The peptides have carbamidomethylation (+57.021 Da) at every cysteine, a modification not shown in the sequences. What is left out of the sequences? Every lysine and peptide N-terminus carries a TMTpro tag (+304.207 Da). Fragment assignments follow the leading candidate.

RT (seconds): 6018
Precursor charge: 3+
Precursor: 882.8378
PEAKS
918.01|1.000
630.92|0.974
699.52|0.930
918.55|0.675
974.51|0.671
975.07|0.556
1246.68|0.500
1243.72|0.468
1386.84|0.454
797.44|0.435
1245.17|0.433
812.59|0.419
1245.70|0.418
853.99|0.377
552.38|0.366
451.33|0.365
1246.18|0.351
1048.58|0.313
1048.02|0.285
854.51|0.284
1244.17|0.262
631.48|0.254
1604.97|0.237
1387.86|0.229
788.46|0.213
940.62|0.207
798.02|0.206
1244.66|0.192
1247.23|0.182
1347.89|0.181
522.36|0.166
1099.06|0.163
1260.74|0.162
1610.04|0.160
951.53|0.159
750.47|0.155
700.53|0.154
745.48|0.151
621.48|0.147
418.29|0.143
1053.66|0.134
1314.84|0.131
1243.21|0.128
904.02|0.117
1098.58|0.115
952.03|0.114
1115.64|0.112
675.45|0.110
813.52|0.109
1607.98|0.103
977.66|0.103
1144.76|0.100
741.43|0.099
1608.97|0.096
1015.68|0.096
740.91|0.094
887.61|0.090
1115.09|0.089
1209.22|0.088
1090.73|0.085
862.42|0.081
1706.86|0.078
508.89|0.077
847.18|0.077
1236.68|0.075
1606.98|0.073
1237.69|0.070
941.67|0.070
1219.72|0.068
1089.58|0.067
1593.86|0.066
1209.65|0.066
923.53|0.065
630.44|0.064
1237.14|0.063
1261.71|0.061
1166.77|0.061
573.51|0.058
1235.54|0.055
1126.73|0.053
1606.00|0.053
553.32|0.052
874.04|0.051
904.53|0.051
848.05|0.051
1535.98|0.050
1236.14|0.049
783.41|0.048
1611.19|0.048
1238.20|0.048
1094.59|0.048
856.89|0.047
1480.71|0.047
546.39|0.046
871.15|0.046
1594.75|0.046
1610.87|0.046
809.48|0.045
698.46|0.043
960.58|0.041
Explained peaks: y1 +K 451.33 | y2 +T 552.38 | y3 +F 699.52 | y4 +I 812.59 | y5 +Q 940.62 | y6 +L 1053.66 | y7 +L 1166.77 | y9 +GY 1386.84 | y13²⁺ 951.53 | y16²⁺ +LVD 1115.09 | b1 +I 418.29 | b3 +LV 630.44 | b4 +D 745.48 | b6²⁺ +RD 508.89 | b7²⁺ +E 573.51 | b8 +D 1260.74 | b8²⁺ 630.92 | b10 +GY 1480.71 | b10²⁺ 740.91 | b11 +L 1593.86 | b11²⁺ 797.44 | b12 +L 1706.86 | b12²⁺ 853.99 | b13²⁺ +Q 918.01 | b14²⁺ +I 974.51 | b15²⁺ +F 1048.02 | b16²⁺ +T 1099.06 | y5-NH3 923.53 | b11-H2O²⁺ 788.46 | b16-H2O²⁺ 1089.58 | y2 13C 553.32 | y3 13C 700.53 | y4 13C 813.52 | y5 13C 941.67 | b8 13C 1261.71 | y9 13C 1387.86 | b11 13C 1594.75
Shortlist:
- ILVDRDEDGYLLQIFTK - 99%
Formula: C109[13C]14H198N24[15N]4O35
Calculated monoisotopic mass: 2645.4925 Da
Precursor mass error: -0.4 ppm
Bonds covered: 13 of 16
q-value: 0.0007
Protein match: 4-hydroxyphenylpyruvate dioxygenase (KY5_3070c, A0A291Q949)
Location: 325-341
Precursor neutral mass: 2645.492 Da

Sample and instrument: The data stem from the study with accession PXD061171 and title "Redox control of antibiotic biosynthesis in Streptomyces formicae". Taxon: Streptomyces formicae. Conditions of this sample: material: whole-cell biomass; medium: SFM agar; time: 5 days growth. The protease here was trypsin. Fragment spectra were generated by CID and measured on Orbitrap Eclipse. Fragment m/z values are accurate only to about 0.5.